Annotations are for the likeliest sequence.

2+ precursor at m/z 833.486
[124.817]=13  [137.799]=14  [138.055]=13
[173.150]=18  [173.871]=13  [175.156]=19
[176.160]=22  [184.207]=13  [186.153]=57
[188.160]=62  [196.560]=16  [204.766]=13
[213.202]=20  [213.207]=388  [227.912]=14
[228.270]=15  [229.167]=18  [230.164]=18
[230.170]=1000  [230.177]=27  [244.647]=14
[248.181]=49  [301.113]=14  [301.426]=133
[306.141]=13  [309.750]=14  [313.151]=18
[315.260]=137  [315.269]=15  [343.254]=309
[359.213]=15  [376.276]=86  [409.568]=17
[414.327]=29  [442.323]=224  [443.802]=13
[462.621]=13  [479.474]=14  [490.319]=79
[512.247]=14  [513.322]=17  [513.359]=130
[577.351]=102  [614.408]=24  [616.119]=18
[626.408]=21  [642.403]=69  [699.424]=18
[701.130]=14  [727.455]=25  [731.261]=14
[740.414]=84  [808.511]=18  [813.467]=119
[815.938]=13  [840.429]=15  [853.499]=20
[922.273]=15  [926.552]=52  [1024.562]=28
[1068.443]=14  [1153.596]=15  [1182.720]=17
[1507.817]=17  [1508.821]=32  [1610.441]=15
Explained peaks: 376.276 y_1 +K[TMT6plex], 490.319 y_2 +N, 577.351 y_3 +S, 740.414 y_4 +Y, 853.499 y_5 +L, 1024.562 y_7 +GN, 1153.596 y_8 +E, 343.254 b_1 +[TMT6plex]-L, 442.323 b_2 +V, 513.359 b_3 +A, 642.403 b_4 +E, 699.424 b_5 +G, 813.467 b_6 +N, 926.552 b_7 +L, 315.260 a_1, 414.327 a_2, 614.408 a_4, 301.113 int(EGN), 230.170 tag ion
Possible identities: {"[TMT6plex]-LVAEGNLYSNK[TMT6plex]": "99%"}
Theoretical neutral mass: 1664.9503 Da
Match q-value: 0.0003
Protein's organism: Mus musculus
Order taken from the database: none

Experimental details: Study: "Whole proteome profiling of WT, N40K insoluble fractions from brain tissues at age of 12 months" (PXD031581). Sample organism: Mus musculus. Experimental condition: run type: fraction series; material: hippocampus; time: 12 months of age; extract: RIPA-insoluble fraction (8 M urea, 2% SDS); tmt mix: wild type and N40K transgenic; fraction: 15. Peptides were produced with trypsin as the protease. Spectra were recorded on Q Exactive HF using HCD fragmentation.